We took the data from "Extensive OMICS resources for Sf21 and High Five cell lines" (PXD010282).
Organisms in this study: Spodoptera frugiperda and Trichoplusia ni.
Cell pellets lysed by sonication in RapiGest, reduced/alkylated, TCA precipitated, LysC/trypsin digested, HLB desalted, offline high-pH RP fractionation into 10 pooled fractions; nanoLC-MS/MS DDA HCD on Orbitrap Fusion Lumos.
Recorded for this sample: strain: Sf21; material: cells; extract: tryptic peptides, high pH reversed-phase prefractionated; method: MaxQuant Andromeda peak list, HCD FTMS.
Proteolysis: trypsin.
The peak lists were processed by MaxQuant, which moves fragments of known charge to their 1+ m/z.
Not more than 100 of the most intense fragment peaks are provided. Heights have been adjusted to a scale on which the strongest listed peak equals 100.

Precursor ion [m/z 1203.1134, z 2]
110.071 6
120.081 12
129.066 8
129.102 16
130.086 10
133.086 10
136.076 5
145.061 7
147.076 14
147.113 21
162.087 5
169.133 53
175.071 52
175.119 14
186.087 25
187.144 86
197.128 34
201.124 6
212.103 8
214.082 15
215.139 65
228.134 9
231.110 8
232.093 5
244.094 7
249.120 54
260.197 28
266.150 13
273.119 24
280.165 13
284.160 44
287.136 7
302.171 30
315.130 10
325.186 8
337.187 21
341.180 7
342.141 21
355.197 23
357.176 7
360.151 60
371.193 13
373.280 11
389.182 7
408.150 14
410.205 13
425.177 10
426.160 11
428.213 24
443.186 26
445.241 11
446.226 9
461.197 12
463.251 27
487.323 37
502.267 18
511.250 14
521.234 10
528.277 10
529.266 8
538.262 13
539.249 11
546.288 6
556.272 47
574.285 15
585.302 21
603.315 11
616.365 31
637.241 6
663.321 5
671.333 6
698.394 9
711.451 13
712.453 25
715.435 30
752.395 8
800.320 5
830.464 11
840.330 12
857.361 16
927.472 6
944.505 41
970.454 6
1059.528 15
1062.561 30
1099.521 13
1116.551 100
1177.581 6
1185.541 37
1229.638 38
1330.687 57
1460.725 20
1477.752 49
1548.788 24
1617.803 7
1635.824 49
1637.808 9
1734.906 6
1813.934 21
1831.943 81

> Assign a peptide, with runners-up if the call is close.
TISSGQPVSAFTLGDNDVENLLK
Reliability: confident
Other contenders: none close

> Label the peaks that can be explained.
mz,ion
147.113,y1
260.197,y2
373.280,y3
487.323,y4
616.365,y5
715.435,y6
830.464,y7
944.505,y8
1059.528,y9
1116.551,y10
1229.638,y11
1330.687,y12
1477.752,y13
1548.788,y14
1635.824,y15
1831.943,y17
215.139,b2
302.171,b3
446.226,b5
574.285,b6
671.333,b7
129.102,y1-H2O
130.086,y1-NH3
927.472,y8-NH3
1099.521,y10-NH3
1460.725,y13-NH3
1617.803,y15-H2O
1813.934,y17-H2O
197.128,b2-H2O
284.160,b3-H2O
371.193,b4-H2O
428.213,b5-H2O
556.272,b6-H2O
752.395,b8-H2O
187.144,a2
546.288,a6
145.061,internal SG
147.076,internal SS-CO
175.071,internal SS
186.087,internal GQ
201.124,internal IS
214.082,internal SSG-H2O
228.134,internal NL
232.093,internal SSG
244.094,internal EN
273.119,internal SGQ
325.186,internal QPV
355.197,internal PVSA
357.176,internal ENL
360.151,internal SSGQ
502.267,internal PVSAF
603.315,internal PVSAFT
120.081,imm. F